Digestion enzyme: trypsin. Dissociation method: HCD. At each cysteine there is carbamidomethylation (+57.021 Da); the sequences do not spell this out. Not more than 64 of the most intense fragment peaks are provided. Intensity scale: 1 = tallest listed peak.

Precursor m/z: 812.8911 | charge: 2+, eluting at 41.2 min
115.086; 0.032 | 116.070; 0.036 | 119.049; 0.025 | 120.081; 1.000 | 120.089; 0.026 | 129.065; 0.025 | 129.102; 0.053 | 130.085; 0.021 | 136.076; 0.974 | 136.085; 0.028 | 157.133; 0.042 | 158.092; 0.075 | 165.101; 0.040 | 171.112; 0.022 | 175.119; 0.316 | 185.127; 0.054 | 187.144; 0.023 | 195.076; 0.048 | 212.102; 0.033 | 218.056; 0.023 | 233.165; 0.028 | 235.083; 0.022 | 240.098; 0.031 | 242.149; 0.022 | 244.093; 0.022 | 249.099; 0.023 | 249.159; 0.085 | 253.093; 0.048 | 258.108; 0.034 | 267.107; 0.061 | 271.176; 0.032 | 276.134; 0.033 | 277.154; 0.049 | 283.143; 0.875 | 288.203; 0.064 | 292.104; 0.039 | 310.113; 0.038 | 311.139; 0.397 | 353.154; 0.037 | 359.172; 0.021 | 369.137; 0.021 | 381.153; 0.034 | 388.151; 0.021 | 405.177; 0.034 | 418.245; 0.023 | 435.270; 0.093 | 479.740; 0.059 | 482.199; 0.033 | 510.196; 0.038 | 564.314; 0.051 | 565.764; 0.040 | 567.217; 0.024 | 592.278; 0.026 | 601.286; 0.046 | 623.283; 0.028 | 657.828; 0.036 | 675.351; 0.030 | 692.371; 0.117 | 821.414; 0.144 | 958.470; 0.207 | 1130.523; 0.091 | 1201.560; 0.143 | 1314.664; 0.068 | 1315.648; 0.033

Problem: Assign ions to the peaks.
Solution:
175.119	y1+ +R
288.203	y2+ +L
435.270	y3+ +F
564.314	y4+ +E
692.371	y5+ +Q
821.414	y6+ +E
958.470	y7+ +H
479.740	y7++
1130.523	y9+ +GN[+0.9840]
565.764	y9++
1201.560	y10+ +A
601.286	y10++
657.828	y11++ +L
311.139	b2+ +FY
158.092	y1-NH3+
271.176	y2-NH3+
418.245	y3-NH3+
675.351	y5-NH3+
592.278	y10-H2O++
283.143	a2+
129.065	internal-AG
157.133	internal-LA-CO
185.127	internal-LA
240.098	internal-EQ-H2O
242.149	internal-LAG
244.093	internal-AGN[+0.9840]
249.099	internal-HE-H2O
249.159	internal-YL-CO
253.093	internal-N[+0.9840]H
258.108	internal-EQ
267.107	internal-HE
277.154	internal-YL
310.113	internal-GN[+0.9840]H
381.153	internal-AGN[+0.9840]H
405.177	internal-QEF
510.196	internal-N[+0.9840]HEQ
120.081	imm F
136.076	imm Y

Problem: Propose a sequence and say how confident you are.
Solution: FYLAGN[+0.9840]HEQEFLR
Reliability: very high, 98%

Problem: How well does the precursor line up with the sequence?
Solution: Theoretical m/z = 812.8914, thus error = -0.3 ppm.

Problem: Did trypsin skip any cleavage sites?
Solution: It has none.